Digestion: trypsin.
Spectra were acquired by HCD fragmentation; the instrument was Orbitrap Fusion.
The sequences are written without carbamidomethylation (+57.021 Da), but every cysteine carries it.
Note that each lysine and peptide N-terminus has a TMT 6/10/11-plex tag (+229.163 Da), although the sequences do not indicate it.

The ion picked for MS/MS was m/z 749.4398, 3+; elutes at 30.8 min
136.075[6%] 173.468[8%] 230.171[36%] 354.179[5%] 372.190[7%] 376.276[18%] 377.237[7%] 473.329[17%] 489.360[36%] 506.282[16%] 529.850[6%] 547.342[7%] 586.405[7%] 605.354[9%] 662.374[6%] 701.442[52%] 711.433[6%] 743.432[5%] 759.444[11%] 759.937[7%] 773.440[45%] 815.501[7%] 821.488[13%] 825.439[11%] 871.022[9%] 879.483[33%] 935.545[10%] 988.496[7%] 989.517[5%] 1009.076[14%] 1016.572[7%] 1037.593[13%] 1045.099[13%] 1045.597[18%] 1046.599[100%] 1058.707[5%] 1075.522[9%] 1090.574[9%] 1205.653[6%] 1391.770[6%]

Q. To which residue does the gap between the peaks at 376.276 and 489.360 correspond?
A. The interval measures 113.084 and matches leucine or isoleucine (L/I), residue mass 113.084.

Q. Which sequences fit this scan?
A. FEVGYYSLKPDIK
Match confidence: very strong

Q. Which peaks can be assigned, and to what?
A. y4 (701.442); b9²⁺ (773.440); whole tag (230.171); y2 (489.360); b11²⁺ (879.483); y1 (376.276); b2 (506.282); y10²⁺ (821.488); b5 (825.439); y12²⁺ (935.545); b3 (605.354); y11²⁺ (871.022); b7 (1075.522); y6²⁺ (586.405); b6 (988.496); b1 (377.237); y5²⁺ (529.850); b4 (662.374); y8²⁺ (711.433); imm. Y (136.075); y5 (1058.707); prec-H2O³⁺ (743.432)

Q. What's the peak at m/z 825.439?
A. Peak at m/z 825.439, assigned b5: the first 5 residues (FEVGY), charge 1+.

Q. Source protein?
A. argininosuccinate synthase (CHLRE_09g416050v5, A8J506), residues 165 to 177.